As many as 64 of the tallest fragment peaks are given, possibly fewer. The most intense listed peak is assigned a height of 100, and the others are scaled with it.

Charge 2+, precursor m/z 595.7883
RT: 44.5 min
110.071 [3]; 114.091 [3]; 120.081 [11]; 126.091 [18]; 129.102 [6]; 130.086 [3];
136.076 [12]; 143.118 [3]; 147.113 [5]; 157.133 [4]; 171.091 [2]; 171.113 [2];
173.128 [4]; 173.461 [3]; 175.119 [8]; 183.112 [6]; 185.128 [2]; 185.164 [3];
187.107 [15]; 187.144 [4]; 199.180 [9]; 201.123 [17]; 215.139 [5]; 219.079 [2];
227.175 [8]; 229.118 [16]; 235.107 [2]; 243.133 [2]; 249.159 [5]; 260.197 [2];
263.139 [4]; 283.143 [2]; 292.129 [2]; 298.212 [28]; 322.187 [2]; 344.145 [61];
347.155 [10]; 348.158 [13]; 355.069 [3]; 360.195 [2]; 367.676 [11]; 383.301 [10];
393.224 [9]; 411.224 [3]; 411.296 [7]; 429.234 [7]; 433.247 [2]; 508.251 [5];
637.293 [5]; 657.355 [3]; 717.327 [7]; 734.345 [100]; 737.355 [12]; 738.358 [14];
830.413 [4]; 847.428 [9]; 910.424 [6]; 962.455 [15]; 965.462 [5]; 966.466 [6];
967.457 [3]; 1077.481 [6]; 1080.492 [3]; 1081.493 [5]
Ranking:
* LDDLPEDAFR: near certain, 99%
Modifications: none
Formula: C52H79N13O19
Theoretical neutral mass: 1189.5615 Da
Share of listed intensity explained: 48%
Bonds covered: 9 of 9
Neutral mass: 1189.562 Da
Order not fixed by the main ion series: none
Interpreted peaks: immonium F (120.081); y1 (175.119); a2 (201.123); b2 (229.118); y2 (322.187); b3 (344.145); y6^2 (367.676); y3 (393.224); y4 (508.251); y5 (637.293); y6 (734.345); y7 (847.428); y8 (962.455); y9 (1077.481)

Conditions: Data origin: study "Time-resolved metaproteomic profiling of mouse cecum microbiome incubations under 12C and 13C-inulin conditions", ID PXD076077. Proteolysis was carried out with trypsin. Measured on Orbitrap Fusion (HCD).